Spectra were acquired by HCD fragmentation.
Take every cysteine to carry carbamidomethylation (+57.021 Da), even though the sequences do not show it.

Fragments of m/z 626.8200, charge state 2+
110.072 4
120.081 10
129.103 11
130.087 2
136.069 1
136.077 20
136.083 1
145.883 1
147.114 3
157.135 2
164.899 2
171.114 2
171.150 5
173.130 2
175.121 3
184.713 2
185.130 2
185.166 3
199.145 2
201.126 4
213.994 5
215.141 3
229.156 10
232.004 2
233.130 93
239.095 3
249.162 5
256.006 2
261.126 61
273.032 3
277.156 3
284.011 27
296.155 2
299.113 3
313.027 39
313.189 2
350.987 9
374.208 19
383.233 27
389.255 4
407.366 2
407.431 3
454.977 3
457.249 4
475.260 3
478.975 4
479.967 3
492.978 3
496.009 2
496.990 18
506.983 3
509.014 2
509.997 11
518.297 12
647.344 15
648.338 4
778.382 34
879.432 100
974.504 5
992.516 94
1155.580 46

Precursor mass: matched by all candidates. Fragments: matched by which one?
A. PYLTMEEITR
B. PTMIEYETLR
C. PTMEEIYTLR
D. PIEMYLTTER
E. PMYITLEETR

Candidate A.

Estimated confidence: secure
Interpreted peaks: 879.43 (y7); 992.52 (y8); 233.13 (a2); 261.13 (b2); 1155.58 (y9); 778.38 (y6); 136.08 (Y immonium); 374.21 (b3); 647.34 (y5); 518.30 (y4); 974.50 (y8-H2O); 249.16 (YL-CO internal); 389.26 (y3); 457.25 (b4-H2O); 215.14 (LT internal); 175.12 (y1); 475.26 (b4); 277.16 (YL internal)